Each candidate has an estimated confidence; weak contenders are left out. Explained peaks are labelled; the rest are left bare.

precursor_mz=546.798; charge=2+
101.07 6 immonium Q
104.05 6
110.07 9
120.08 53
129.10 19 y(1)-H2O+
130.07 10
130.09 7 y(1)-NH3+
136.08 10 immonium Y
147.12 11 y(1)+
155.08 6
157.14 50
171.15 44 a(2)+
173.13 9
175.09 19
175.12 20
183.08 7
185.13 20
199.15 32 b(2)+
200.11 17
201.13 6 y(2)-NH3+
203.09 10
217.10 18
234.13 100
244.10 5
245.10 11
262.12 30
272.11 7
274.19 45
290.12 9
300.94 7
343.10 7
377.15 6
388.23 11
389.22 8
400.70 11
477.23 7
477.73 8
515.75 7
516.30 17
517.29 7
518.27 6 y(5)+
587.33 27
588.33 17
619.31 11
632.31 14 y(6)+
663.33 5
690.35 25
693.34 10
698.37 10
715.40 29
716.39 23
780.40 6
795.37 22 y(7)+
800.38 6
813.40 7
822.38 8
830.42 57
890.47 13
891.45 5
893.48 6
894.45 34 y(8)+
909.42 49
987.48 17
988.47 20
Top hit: VVVYNGQDAK (confidence 80%)
Measured neutral mass: 1091.581 Da

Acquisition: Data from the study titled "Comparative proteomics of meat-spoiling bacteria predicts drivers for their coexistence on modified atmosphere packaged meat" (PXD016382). Experimental condition: material: bacterial cells; medium: meat simulation medium; time: exponential growth phase. Digestion was done with trypsin. Acquired on Q Exactive HF-X with HCD.